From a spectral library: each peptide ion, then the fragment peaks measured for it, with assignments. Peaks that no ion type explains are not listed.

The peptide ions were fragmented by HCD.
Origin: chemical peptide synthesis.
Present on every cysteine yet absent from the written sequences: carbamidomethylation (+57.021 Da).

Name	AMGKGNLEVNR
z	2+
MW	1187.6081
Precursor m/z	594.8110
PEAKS
• 986.541, 35 <y9>
• 801.419, 100 <y7>
• 744.402, 14 <y6>
• 630.355, 14 <y5>
• 586.304, 62 <precursor-NH3++>
• 585.813, 42 <precursor-H2O++>
• 559.292, 31 <y10++>
• 517.270, 15 <y4>
• 493.772, 89 <y9++>
• 388.227, 10 <y3>
• 203.085, 12 <b2>
• 186.124, 46 <internal GK>
• 175.118, 9 <y1>
• 175.090, 22 <a2>
Probability correct: 99%

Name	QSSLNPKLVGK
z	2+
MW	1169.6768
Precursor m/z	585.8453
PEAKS
• 955.588, 13 <y9>
• 851.463, 12 <b8-NH3>
• 737.394, 9 <b7-H2O>
• 641.434, 71 <y6>
• 577.334, 15 <precursor-NH3++>
• 576.843, 20 <precursor-H2O++>
• 512.246, 37 <b5-H2O>
• 453.284, 15 <internal LNPK>
• 438.309, 24 <internal PKLV>
• 416.286, 26 <y4>
• 340.198, 15 <internal NPK>
• 339.239, 18 <internal PKL>
• 303.203, 37 <y3>
• 285.119, 11 <b3-H2O>
• 226.155, 65 <internal PK>
• 216.097, 18 <b2>
• 204.134, 61 <y2>
• 201.122, 10 <internal SL>
• 198.086, 15 <b2-H2O>
• 188.103, 13 <a2>
• 186.124, 24 <y2-H2O>
• 173.128, 17 <internal SL-CO>
• 147.113, 35 <y1>
• 130.086, 24 <y1-NH3>
• 129.102, 100 <y1-H2O>
• 101.071, 14 <a1>
Probability correct: 99%

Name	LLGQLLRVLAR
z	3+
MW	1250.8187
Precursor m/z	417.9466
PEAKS
• 823.551, 6 <y7-NH3>
• 710.467, 5 <y6-NH3>
• 597.383, 3 <y5-NH3>
• 569.874, 50 <y10++>
• 561.364, 2 <y10-NH3++>
• 513.332, 100 <y9++>
• 504.820, 3 <y9-NH3++>
• 484.822, 3 <y8++>
• 458.308, 3 <y4>
• 420.792, 2 <y7++>
• 359.239, 1 <y3>
• 299.171, 3 <internal LGQ>
• 246.156, 1 <y2>
• 229.129, 1 <y2-NH3>
• 227.175, 3 <b2>
• 199.180, 17 <a2>
• 186.087, 5 <internal GQ>
• 175.119, 7 <y1>
• 158.093, 1 <y1-NH3>
Probability correct: 99%

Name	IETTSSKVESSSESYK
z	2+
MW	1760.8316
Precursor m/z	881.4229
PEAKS
• 1015.454, 12 <y9>
• 916.393, 18 <y8>
• 787.348, 11 <y7>
• 397.210, 23 <y3>
• 344.180, 11 <b3>
• 310.176, 27 <y2>
• 243.134, 57 <b2>
• 216.135, 23 <internal SK>
• 215.139, 48 <a2>
• 203.103, 12 <internal TT>
• 185.092, 27 <internal TT-H2O>
• 147.113, 35 <y1>
• 136.075, 38 <immonium Y>
• 130.086, 38 <y1-NH3>
• 129.103, 100 <y1-H2O>
Probability correct: 99%

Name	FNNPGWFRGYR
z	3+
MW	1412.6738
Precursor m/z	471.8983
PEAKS
• 924.446, 6 <y7-NH3>
• 867.425, 3 <y6-NH3>
• 681.348, 6 <y5-NH3>
• 633.810, 50 <y10++>
• 625.296, 15 <y10-NH3++>
• 576.788, 59 <y9++>
• 568.277, 11 <y9-NH3++>
• 519.767, 100 <y8++>
• 511.254, 18 <y8-NH3++>
• 442.729, 8 <y6++>
• 349.688, 4 <y5++>
• 346.845, 4 <y8+++>
• 262.118, 20 <b2>
• 245.092, 13 <b2-NH3>
• 234.123, 4 <a2>
• 175.119, 12 <y1>
• 159.092, 11 <immonium W>
• 136.075, 3 <immonium Y>
• 120.081, 80 <immonium F>
Probability correct: 99%